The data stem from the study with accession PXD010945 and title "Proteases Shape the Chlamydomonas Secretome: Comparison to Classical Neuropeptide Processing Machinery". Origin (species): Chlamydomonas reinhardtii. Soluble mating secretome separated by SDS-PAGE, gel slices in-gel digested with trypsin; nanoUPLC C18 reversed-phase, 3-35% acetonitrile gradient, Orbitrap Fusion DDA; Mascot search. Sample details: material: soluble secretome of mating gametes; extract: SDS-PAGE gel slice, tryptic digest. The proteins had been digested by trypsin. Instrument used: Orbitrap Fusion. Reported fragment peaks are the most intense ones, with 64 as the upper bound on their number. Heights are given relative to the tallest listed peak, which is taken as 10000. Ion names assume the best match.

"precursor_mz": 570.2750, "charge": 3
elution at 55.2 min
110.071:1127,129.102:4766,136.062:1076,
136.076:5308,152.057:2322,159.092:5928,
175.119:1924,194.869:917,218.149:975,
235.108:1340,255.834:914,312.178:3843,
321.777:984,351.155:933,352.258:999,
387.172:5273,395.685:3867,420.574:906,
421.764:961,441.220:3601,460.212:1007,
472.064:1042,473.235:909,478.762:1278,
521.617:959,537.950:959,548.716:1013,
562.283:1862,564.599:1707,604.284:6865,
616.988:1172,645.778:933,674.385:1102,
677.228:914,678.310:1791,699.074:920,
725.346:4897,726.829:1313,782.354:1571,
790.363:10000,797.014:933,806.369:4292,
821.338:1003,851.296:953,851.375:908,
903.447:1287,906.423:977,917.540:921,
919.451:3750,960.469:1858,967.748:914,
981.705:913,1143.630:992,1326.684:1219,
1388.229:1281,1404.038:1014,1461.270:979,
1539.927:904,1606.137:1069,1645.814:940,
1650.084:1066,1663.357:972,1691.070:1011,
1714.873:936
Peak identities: 175.119: y1 +R | 312.178: y2 +H | 441.220: y3 +E | 604.284: y4 +Y | 790.363: y5 +W | 395.685: y5 2+ | 903.447: y6 +I | 960.469: y7 +G | 726.829: y11 2+ | 678.310: b5 | 806.369: b7 +AG | 919.451: b8 +I | 387.172: y5-NH3 2+ | 782.354: y12-NH3 2+ | 564.599: p-NH3 3+ | 110.071: imm(H) | 136.076: imm(Y) | 159.092: imm(W)
Putative peptide: KQYEEAGIWYEHR 99%
Chemical formula: C78H109N21O23; Monoisotopic mass: 1707.8005 Da; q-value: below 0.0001; Protein match: Isocitrate dehydrogenase [NADP] (CHLRE_04g214500v5, A0A2K3DTT8); Species: Chlamydomonas reinhardtii; Measured neutral mass: 1707.803 Da; Order taken from the database: K1-Q2, Y3-E5